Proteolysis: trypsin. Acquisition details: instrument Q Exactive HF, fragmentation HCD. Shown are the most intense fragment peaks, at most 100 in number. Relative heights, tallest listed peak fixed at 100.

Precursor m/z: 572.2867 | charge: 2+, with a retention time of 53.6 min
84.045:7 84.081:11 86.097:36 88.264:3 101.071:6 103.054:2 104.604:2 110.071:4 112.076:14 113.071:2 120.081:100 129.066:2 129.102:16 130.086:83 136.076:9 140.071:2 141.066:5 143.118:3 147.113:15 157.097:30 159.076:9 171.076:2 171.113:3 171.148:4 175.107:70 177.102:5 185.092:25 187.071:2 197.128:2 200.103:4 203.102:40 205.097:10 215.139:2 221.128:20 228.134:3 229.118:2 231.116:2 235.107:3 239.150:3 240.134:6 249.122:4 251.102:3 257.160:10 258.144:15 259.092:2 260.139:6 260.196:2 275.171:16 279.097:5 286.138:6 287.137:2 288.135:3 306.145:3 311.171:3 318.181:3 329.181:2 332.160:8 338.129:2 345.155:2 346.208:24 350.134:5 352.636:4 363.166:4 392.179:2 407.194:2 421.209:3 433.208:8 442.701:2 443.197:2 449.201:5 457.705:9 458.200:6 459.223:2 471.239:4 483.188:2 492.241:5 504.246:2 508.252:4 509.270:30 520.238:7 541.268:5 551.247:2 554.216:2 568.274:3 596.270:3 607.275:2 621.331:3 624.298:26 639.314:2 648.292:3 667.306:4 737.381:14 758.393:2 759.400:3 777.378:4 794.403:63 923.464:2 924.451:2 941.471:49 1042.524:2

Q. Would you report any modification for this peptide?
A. No, none to report.

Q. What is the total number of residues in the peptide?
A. Number of residues: 10.

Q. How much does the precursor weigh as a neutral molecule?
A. Subtract 1.00728 from the m/z and multiply the result by 2: 1142.559 Da.

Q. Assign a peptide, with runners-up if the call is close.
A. TTFGLDYAQK (99%)

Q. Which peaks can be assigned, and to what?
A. immonium Q-17 = 84.045, immonium K-17 = 84.081, immonium L/I = 86.097, immonium Q = 101.071, immonium F = 120.081, y1-18 = 129.102, y1-17 = 130.086, immonium Y = 136.076, internal GL-28 = 143.118, y1 = 147.113, internal GL = 171.113, a2 = 175.107, internal FG-28 = 177.102, b2-18 = 185.092, internal AQ = 200.103, b2 = 203.102, internal FG = 205.097, internal TF-28 = 221.128, internal LD = 229.118, internal YA = 235.107, internal TF = 249.122, internal DY-28 = 251.102, y2-18 = 257.160, y2-17 = 258.144, y2 = 275.171, internal DY = 279.097, internal GLD = 286.138, internal TFG-18 = 288.135, internal TFG = 306.145, internal FGL = 318.181, y3-17 = 329.181, b3-18 = 332.160, y3 = 346.208, internal DYA = 350.134, internal YAQ = 363.166, internal LDY = 392.179, b4 = 407.194, internal FGLD = 433.208, internal GLDY = 449.201, y8^2 = 471.239, y4-17 = 492.241, y4 = 509.270, y5-17 = 607.275, y5 = 624.298, y6 = 737.381, y7-17 = 777.378, y7 = 794.403, y8-18 = 923.464, y8-17 = 924.451, y8 = 941.471, y9 = 1042.524